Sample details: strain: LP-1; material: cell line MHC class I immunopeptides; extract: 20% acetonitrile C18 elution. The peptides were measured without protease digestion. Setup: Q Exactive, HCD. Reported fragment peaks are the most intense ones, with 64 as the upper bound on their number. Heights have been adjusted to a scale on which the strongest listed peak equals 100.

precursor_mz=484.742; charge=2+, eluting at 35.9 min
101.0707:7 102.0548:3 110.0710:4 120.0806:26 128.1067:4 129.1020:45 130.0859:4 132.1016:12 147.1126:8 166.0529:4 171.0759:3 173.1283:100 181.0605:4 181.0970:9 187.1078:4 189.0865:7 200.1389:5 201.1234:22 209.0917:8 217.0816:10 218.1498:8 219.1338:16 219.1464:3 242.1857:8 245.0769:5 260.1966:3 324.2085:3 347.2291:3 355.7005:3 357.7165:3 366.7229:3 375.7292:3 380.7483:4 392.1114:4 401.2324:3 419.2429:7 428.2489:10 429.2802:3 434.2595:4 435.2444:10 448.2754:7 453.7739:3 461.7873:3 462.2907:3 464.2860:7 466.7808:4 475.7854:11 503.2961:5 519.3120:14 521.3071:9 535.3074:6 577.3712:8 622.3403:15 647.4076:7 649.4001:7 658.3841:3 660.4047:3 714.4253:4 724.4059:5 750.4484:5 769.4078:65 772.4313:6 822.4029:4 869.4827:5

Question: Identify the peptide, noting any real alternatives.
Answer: DEM[+15.9949]IFVAK
How sure: near certain, 99%
Other possibilities: none

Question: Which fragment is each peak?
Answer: 102.0548 imm(E) | 120.0806 imm(F) | 129.1020 y1-H2O | 130.0859 y1-NH3 | 147.1126 y1 | 200.1389 y2-H2O | 201.1234 y2-NH3 | 217.0816 a2 | 218.1498 y2 | 245.0769 b2 | 392.1114 b3 | 464.2860 y4 | 577.3712 y5 | 660.4047 y6-CH4SO | 724.4059 y6

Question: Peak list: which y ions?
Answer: y1, y2, y4, y5 and y6.

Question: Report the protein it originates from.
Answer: Methionine synthase (MTR, Q99707), residues 838 to 845.

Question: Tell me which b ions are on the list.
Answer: b2 and b3.

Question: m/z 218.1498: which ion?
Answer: The signal at m/z 218.1498 corresponds to y2, namely the last 2 residues (AK), charge 1+.